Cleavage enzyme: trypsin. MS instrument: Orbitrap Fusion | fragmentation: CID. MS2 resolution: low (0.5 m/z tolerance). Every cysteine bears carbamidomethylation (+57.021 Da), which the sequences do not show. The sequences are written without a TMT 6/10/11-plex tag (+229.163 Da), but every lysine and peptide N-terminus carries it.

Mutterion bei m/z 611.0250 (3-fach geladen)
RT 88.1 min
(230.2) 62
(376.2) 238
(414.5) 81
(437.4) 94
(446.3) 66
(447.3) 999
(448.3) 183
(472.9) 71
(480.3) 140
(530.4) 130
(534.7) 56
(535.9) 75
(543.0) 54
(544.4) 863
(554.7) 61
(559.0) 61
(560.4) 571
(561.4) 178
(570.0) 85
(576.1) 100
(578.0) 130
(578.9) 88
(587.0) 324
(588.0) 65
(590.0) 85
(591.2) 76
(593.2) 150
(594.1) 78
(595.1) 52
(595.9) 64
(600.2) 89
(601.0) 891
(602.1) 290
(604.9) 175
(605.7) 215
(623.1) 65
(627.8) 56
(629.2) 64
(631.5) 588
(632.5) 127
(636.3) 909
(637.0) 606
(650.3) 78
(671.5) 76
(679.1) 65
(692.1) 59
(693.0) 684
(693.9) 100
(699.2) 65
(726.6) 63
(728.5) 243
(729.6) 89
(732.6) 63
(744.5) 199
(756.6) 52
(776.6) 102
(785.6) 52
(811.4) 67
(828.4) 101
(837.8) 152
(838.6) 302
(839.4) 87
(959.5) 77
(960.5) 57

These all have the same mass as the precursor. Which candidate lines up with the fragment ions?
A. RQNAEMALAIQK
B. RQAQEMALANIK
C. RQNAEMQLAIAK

Chosen: C (RQNAEMQLAIAK). How many b and y ions match? 8 for A, 4 for B and 16 for C.

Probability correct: 99%
Annotation: 376.2 y1+, 447.3 y2+, 560.4 y3+, 631.5 y4+, 744.5 y5+, 828.4 b5+, 959.5 b6+, 480.3 b6++, 544.4 b7++, 601.0 b8++, 636.3 b9++, 693.0 b10++, 728.5 b11++, 726.6 y5-H2O+, 811.4 b5-NH3+, 448.3 y2+ iso1, 561.4 y3+ iso1, 632.5 y4+ iso1, 960.5 b6+ iso1